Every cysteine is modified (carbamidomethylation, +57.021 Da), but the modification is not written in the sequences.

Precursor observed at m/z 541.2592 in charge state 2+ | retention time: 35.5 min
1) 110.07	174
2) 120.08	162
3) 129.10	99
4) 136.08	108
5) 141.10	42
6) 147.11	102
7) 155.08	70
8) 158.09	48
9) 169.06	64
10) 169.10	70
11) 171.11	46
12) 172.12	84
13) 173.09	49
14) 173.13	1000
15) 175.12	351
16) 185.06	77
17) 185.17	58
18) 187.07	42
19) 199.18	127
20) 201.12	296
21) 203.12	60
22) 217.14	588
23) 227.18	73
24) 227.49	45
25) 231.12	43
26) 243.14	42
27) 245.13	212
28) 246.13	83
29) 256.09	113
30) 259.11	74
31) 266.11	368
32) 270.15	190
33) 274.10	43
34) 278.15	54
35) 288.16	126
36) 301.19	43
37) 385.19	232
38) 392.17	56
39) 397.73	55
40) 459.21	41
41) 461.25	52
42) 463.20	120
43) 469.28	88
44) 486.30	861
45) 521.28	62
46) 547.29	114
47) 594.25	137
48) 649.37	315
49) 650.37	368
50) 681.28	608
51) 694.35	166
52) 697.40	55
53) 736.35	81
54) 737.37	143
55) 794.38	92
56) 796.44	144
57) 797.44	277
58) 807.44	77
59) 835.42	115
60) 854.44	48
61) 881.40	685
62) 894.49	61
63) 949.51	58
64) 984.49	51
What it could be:
* SISISMAGCR, 0.99
Mods: only the fixed ones; Molecular formula: C42H76N14O15S2; Theoretical neutral mass: 1080.5056 Da; Cleavages seen: 7 of 9; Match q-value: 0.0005; Taxon: Bos taurus
Annotation:
  158.09 y1-17
  173.13 a2
  175.12 y1
  201.12 b2
  270.15 b3-18
  288.16 b3
  392.17 y3
  463.20 y4
  594.25 y5
  681.28 y6
  881.40 y8

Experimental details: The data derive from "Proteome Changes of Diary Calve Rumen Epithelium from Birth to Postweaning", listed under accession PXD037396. The origin of the sample is Bos taurus. Experimental condition: strain: Holstein; material: rumen epithelium. Peptides were generated by digestion with trypsin. Mass spectrometer Q Exactive HF, fragmentation HCD.